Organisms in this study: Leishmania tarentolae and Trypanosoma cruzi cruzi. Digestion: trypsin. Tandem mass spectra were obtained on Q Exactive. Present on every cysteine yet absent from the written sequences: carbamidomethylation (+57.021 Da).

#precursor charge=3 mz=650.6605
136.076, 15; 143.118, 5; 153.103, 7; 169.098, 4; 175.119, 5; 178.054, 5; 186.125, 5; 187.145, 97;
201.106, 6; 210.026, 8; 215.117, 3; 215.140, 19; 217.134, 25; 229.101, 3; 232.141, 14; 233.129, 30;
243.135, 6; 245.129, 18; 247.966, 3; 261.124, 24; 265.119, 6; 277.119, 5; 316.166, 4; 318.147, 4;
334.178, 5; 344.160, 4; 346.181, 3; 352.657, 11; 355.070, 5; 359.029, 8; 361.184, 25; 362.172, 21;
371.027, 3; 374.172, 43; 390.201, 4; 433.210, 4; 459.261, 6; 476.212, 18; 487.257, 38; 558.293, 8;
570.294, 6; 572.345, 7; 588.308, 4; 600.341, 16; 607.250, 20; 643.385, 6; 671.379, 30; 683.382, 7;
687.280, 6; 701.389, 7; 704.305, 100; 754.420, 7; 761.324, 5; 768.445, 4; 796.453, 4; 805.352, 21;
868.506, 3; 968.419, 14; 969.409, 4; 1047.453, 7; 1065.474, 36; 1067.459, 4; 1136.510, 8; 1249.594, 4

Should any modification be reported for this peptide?
None.

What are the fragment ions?
- 136.076: immonium Y
- 169.098: internal AP
- 175.119: y1
- 187.145: a2
- 201.106: internal PM-CO
- 215.117: y2-NH3
- 215.140: b2
- 217.134: internal PF-CO
- 229.101: internal PM
- 232.141: y2
- 233.129: internal PY-CO
- 243.135: internal EL
- 245.129: internal PF
- 261.124: internal PY
- 265.119: internal YT
- 277.119: internal FE
- 344.160: y3-NH3
- 352.657: y6 2+
- 361.184: y3
- 362.172: internal PYT
- 374.172: internal PFE
- 390.201: internal FEL
- 433.210: internal APYT
- 459.261: b4
- 476.212: y4
- 487.257: internal LPFE
- 570.294: b5-H2O
- 588.308: b5
- 600.341: internal PFELL
- 607.250: y5
- 671.379: internal PFELLA
- 683.382: b6-H2O
- 687.280: y6-NH3
- 701.389: b6
- 704.305: y6
- 805.352: y7
- 968.419: y8
- 1047.453: y9-H2O
- 1065.474: y9
- 1136.510: y10
- 1249.594: y11

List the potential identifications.
1) TLPFELLAPYTPMDEGR: 0.99

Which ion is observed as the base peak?
mz=704.305; ion=y6; description=the last 6 residues (PMDEGR), charge 1+

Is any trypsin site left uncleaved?
No site was missed.

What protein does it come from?
Uncharacterized protein (LtaPh_2206691, A0A640KGV0, Leishmania tarentolae), residues 232 to 248.

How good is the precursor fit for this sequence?
The calculated m/z is 650.6608, so the error is -0.4 ppm.